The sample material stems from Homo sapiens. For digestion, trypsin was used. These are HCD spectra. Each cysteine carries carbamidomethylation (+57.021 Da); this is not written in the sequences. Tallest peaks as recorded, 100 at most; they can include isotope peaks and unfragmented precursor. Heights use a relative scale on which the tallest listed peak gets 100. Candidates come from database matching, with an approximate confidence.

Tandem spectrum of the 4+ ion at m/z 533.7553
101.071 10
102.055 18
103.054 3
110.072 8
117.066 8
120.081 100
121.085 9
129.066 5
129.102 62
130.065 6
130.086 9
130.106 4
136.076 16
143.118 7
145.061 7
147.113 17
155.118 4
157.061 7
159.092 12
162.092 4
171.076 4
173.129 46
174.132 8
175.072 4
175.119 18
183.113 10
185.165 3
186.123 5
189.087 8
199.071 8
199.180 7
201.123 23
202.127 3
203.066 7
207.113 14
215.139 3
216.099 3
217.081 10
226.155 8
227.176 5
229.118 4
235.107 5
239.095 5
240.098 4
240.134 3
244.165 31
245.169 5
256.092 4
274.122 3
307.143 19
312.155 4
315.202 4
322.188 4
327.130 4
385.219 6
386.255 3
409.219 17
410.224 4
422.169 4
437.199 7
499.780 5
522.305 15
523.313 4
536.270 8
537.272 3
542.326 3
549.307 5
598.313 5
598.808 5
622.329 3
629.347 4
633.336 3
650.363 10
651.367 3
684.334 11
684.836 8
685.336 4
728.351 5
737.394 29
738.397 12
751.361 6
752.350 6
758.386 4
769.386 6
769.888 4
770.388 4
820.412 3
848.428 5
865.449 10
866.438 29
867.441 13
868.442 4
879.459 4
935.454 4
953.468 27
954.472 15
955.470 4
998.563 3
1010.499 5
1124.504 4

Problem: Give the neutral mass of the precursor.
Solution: 2130.992 Da, found by subtracting 1.00728 from the m/z and multiplying the difference by 4.

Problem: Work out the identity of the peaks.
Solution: a_2 (117.066), imm F (120.081), imm F isotope (121.085), y_1-H2O (129.102), y_1-NH3 (130.086), y_1-H2O isotope (130.106), b_2 (145.061), y_1 (147.113), y_2-H2O (226.155), y_2 (244.165), y_2 isotope (245.169), y_3 (315.202), y_5 (549.307), y_11++ (598.313), y_13++ (684.334), y_13++ isotope (684.836), y_13++ 2nd isotope (685.336), y_7 (751.361), y_15++ (769.386), y_15++ isotope (769.888), y_15++ 2nd isotope (770.388), y_8 (879.459), y_9 (1010.499)

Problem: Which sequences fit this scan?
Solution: GSFSDTGLGDGKMKSDSFAPK - secure

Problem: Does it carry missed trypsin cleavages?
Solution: 2 in total, after K12 and K14.

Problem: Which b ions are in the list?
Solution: b2.

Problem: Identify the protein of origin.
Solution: Thyroid hormone receptor-associated protein 3 (THRAP3, Q9Y2W1), residues 376 to 396.